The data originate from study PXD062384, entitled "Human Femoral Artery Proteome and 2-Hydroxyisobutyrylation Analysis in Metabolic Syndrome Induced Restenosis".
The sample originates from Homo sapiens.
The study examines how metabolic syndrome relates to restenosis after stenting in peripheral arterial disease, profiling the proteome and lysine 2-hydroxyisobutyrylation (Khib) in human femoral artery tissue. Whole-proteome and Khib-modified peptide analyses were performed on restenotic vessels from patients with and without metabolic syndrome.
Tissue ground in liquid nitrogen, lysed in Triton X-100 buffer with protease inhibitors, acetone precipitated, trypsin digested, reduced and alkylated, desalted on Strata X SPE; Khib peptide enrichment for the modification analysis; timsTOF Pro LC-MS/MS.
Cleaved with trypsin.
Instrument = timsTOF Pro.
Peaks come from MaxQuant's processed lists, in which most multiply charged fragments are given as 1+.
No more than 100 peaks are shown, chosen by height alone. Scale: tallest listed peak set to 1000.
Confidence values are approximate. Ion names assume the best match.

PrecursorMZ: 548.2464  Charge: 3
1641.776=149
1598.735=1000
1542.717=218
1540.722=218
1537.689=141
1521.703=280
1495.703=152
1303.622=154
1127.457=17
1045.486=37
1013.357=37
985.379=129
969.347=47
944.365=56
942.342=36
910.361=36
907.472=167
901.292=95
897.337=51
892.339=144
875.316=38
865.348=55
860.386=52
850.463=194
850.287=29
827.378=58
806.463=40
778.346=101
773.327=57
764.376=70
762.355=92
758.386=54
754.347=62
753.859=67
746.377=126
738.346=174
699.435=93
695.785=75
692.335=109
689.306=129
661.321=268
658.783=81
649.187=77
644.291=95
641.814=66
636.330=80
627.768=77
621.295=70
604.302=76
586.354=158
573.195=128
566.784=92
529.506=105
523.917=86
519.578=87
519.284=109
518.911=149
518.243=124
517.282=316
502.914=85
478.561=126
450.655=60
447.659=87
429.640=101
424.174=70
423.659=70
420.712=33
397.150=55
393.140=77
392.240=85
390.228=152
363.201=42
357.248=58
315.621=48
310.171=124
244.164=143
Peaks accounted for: y_2+ = 244.164; y_3+ = 357.248; y_4+ = 517.282; b_4+ = 573.195; y_10++ = 604.302; y_11++ = 661.321; b_7+ = 850.287; y_7+ = 850.463; y_8+ = 907.472; b_8+ = 1013.357
Putative peptide: C[Cysteinyl]VNHYGGYLC[Carbamidomethyl]LPK (85%)
Modifications: cysteinylation on C1 and carbamidomethylation on C10 | Elemental formula: C71H107N19O20S3 | Monoisotopic mass: 1641.7102 Da | Explained intensity: 17% | Bonds covered: 10 of 12 | Protein: EGF-containing fibulin-like extracellular matrix protein 1 (EFEMP1, Q12805) | Position in protein: 61-73 | Species: Homo sapiens | Precursor neutral mass: 1641.717 Da